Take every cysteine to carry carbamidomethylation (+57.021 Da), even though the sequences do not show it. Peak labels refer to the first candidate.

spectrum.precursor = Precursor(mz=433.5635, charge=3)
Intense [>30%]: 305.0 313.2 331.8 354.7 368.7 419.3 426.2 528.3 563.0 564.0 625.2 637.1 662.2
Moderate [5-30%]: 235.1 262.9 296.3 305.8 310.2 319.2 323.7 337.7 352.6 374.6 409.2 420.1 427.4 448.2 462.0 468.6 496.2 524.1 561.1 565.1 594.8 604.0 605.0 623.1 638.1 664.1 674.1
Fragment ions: 448.2 = y4, 563.0 = y5 +D, 662.2 = y6 +V, 331.8 = y6++, 524.1 = b5, 637.1 = b6 +L, 319.2 = b6++, 368.7 = b7++ +V, 426.2 = b8++ +D, 310.2 = b6-H2O++, 496.2 = y9++ or a5, 564.0 = y5 iso1, 638.1 = b6 iso1
Hits:
* LGHDTLVDGMLK (prob. 0.70)
* LGHDTIVDGMLK (prob. 0.25)
The I/L forms fit the peaks equally well.
Observed mass: 1297.669 Da

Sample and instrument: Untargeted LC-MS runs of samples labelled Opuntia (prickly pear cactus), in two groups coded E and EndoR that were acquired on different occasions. The digestion used trypsin. Fragmentation | CID. MS2 resolution: low (0.5 m/z tolerance).